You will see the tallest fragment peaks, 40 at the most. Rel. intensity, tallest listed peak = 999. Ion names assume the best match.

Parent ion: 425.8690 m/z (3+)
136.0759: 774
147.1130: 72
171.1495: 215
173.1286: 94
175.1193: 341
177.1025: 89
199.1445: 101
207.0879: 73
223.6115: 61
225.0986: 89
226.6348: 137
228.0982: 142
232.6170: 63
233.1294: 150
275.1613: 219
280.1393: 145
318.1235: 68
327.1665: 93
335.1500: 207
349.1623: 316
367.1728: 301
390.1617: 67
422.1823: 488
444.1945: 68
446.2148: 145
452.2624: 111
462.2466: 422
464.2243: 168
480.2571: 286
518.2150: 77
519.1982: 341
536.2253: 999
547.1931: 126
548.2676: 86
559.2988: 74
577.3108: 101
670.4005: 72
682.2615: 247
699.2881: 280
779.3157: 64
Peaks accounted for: {"y1": 175.1193, "y2": 335.1500, "y3": 422.1823, "y4": 536.2253, "y5": 699.2881, "b3": 280.1393, "b4": 367.1728, "b5": 480.2571, "b6": 577.3108, "y2-NH3": 318.1235, "y4-H2O": 518.2150, "y4-NH3": 519.1982, "y5-NH3": 682.2615, "y6-NH3": 779.3157, "y6-NH3^2": 390.1617, "y7-H2O^2": 446.2148, "b4-H2O": 349.1623, "b5-H2O": 462.2466, "b6-H2O": 559.2988, "a5": 452.2624, "HS-H2O internal": 207.0879, "HS internal": 225.0986, "imm Y": 136.0759}
Peptide matches:
1) AAHSIPYNSC[Carbamidomethyl]R: near certain, 99%
Modified residues: carbamidomethylation on C10
Calculated mass: 1274.5826 Da
Precursor error: +2.0 ppm
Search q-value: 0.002
Protein's organism: Homo sapiens
Cleavage: one end was not made by the enzyme
Order taken from the database: A1-H3

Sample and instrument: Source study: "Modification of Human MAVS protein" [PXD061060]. Derived from Homo sapiens. Recorded for this sample: strain: HEK293; material: immunoprecipitated MAVS protein gel band; genotype: MAVS overexpression (plasmid transfection); time: 24 h after transfection; extract: MAVS immunoprecipitation, in-gel trypsin digest. Proteins were digested with trypsin. Instrument used: Orbitrap Exploris 480. Fragmentation used: HCD.